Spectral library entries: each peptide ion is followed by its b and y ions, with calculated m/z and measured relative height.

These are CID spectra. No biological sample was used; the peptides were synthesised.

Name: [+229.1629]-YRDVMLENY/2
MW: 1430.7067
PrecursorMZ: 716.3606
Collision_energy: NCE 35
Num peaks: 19
296.124 6 y2
382.219 3 b4++
393.234 2 b1
425.167 1 y3
447.739 9 b5++
504.281 16 b6++
538.251 4 y4
549.335 4 b2
568.802 88 b7++
625.824 100 b8++
664.362 52 b3
669.291 2 y5
763.430 5 b4
768.360 8 y6
894.471 12 b5
1007.555 16 b6
1039.488 2 y8
1136.597 24 b7
1250.640 4 b8

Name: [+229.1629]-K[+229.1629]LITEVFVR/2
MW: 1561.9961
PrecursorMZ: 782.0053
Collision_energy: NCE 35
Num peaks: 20
274.187 2 y2
421.256 5 y3
457.826 4 b4++
520.324 71 y4
522.347 61 b5++
571.881 87 b6++
587.428 34 b1
645.415 100 b7++
649.367 4 y5
694.950 32 b8++
700.512 16 b2
750.414 36 y6
813.596 17 b3
863.499 16 y7
914.644 9 b4
976.583 34 y8
1043.687 67 b5
1142.755 23 b6
1289.823 24 b7
1388.892 37 b8

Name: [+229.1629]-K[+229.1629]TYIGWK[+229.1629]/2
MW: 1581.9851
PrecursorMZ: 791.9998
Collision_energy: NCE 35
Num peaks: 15
376.276 41 y1
482.815 7 b4++
511.326 9 b5++
562.355 28 y2
587.428 66 b1
604.366 8 b6++
619.377 100 y3
688.476 19 b2
732.461 36 y4
851.539 38 b3
895.524 27 y5
964.623 57 b4
996.572 66 y6
1021.645 25 b5
1207.724 36 b6

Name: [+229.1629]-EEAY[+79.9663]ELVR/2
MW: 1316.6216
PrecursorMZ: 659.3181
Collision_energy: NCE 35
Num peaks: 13
274.187 14 y2
359.213 42 b1
387.271 43 y3
488.255 47 b2
516.314 5 y4
559.292 18 b3
759.344 9 y5
802.322 16 b4
830.381 59 y6
931.365 100 b5
959.423 5 y7
1044.449 92 b6
1143.517 95 b7

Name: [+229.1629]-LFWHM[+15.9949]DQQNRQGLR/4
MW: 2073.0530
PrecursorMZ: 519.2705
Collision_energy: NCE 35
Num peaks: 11
407.234 50 b4++
466.893 38 y11+++
480.752 25 b5++
490.323 25 b2
500.276 100 y8++
538.265 38 b6++
557.789 75 y9++
631.307 62 y10++
676.402 25 b3
699.836 25 y11++
792.876 12 y12++

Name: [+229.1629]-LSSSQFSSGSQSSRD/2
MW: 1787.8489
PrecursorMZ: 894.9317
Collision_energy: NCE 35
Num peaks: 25
343.254 9 b1
430.286 9 b2
455.697 3 y9++
464.210 3 y4
517.318 9 b3
604.350 9 b4
679.301 9 y6
680.292 6 y13++
723.808 3 y14++
732.409 23 b5
736.322 11 y7
823.354 20 y8
828.413 100 b14++
879.477 20 b6
910.386 11 y9
966.509 14 b7
1053.541 6 b8
1057.454 17 y10
1110.563 9 b9
1185.513 6 y11
1197.595 9 b10
1272.545 11 y12
1325.653 6 b11
1359.577 14 y13
1446.609 26 y14

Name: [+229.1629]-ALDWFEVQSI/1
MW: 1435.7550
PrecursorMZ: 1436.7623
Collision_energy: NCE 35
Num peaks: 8
414.291 2 b2
529.318 44 b3
715.398 19 b4
862.466 30 b5
991.509 100 b6
1090.577 79 b7
1218.636 72 b8
1305.668 30 b9

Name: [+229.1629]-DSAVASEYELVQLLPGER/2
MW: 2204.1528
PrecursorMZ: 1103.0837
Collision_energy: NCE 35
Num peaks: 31
345.197 22 b1
361.183 3 y3
432.229 34 b2
458.236 88 y4
503.266 60 b3
571.320 34 y5
602.335 67 b4
673.372 69 b5
684.404 24 y6
723.385 1 y12++
760.404 30 b6
812.462 59 y7
851.954 2 y15++
889.446 60 b7
911.531 37 y8
1024.615 72 y9
1052.510 41 b8
1153.658 33 y10
1181.552 71 b9
1294.636 55 b10
1316.721 78 y11
1393.705 69 b11
1445.763 31 y12
1521.763 42 b12
1532.796 81 y13
1603.833 100 y14
1634.848 44 b13
1702.901 35 y15
1747.932 57 b14
1773.938 18 y16
1860.970 35 y17

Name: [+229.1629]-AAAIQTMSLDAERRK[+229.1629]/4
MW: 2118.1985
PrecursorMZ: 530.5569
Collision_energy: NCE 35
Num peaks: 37
188.642 2 y1++
230.164 59 y3+++
266.692 12 y2++
273.178 2 y4+++
296.857 62 y5+++
301.207 3 b1
344.743 44 y3++
372.244 11 b2
376.276 41 y1
401.905 8 y8+++
409.264 3 y4++
443.282 64 b3
444.782 32 y5++
445.585 12 y9+++
479.268 24 y10+++
521.954 30 y11+++
556.366 48 b4
559.649 11 y12+++
581.984 16 b14+++
583.328 8 y13+++
602.354 70 y8++
607.007 14 y14+++
667.874 52 y9++
684.424 22 b5
688.478 9 y3
718.398 100 y10++
782.427 15 y11++
785.472 12 b6
794.422 4 b13++
817.521 1 y4
838.969 1 y12++
874.488 1 y13++
910.007 2 y14++
916.512 2 b7
1003.585 1 y6
1231.655 9 b10
1431.735 2 b12

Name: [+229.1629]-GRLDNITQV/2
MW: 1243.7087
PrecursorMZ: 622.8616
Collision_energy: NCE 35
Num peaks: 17
246.145 3 y2
287.192 4 b1
336.206 38 b4++
347.193 5 y3
393.227 13 b5++
443.293 2 b2
449.769 9 b6++
479.769 1 y8++
500.293 18 b7++
556.377 10 b3
564.322 100 b8++
574.320 22 y5
671.404 34 b4
785.447 4 b5
898.531 9 b6
999.578 9 b7
1127.637 1 b8

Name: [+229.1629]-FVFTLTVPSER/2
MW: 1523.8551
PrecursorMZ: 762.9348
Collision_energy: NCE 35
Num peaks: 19
304.162 1 y2
377.239 60 b1
391.194 1 y3
451.751 1 y8++
476.307 54 b2
488.246 44 y4
587.315 17 y5
623.375 37 b3
688.362 31 y6
724.423 32 b4
801.446 26 y7
837.507 30 b5
902.494 50 y8
938.555 41 b6
1037.623 25 b7
1049.563 100 y9
1148.631 73 y10
1221.708 1 b9
1350.751 11 b10

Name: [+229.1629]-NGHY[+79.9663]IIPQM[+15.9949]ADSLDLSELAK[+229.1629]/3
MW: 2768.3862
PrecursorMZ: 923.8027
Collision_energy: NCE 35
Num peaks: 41
376.276 16 y1
391.165 1 b4++
447.313 20 y2
504.249 3 b6++
538.294 2 b3
559.337 8 y8++
560.397 17 y3
616.805 1 b8++
689.440 14 y4
690.323 8 b9++
725.841 4 b10++
769.403 2 y12++
776.472 28 y5
781.323 3 b4
783.355 12 b11++
826.871 4 b12++
833.432 2 y13++
881.958 100 y14++
883.413 35 b13++
889.556 17 y6
894.407 15 b5
938.500 4 y15++
940.926 20 b14++
997.468 24 b15++
1004.583 17 y7
1007.491 100 b6
1040.984 4 b16++
1105.505 17 b17++
1117.667 4 y8
1162.048 30 b18++
1185.087 2 y18++
1197.566 27 b19++
1204.699 9 y9
1213.597 2 y19++
1232.603 2 b8
1319.726 4 y10
1379.638 1 b9
1390.763 4 y11
1537.798 1 y12
1565.702 1 b11
1762.909 1 y14

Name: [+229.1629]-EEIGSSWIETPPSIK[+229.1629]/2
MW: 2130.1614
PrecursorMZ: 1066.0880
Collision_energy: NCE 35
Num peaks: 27
359.213 3 b1
376.276 10 y1
488.255 10 b2
489.360 4 y2
576.392 11 y3
601.339 9 b3
658.361 7 b4
673.445 12 y4
745.393 7 b5
770.497 100 y5
832.425 14 b6
871.545 28 y6
1000.588 29 y7
1018.504 18 b7
1113.672 17 y8
1131.588 24 b8
1260.631 38 b9
1299.751 8 y9
1361.679 51 b10
1386.783 6 y10
1458.731 2 b11
1473.815 3 y11
1530.837 9 y12
1642.816 1 b13
1643.921 3 y13
1755.900 4 b14
1772.963 2 y14

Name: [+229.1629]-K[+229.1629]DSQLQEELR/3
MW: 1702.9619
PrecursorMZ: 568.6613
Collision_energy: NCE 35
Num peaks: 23
175.119 3 y1
288.203 28 y2
294.218 2 b1++
351.731 39 b2++
395.247 3 b3++
417.246 5 y3
459.276 11 b4++
501.764 5 y8++
515.818 11 b5++
546.288 5 y4
579.848 18 b6++
644.369 36 b7++
674.347 3 y5
702.455 2 b2
708.890 100 b8++
765.432 9 b9++
787.431 4 y6
789.487 1 b3
915.489 1 y7
917.546 1 b4
1002.521 13 y8
1030.630 1 b5
1117.548 1 y9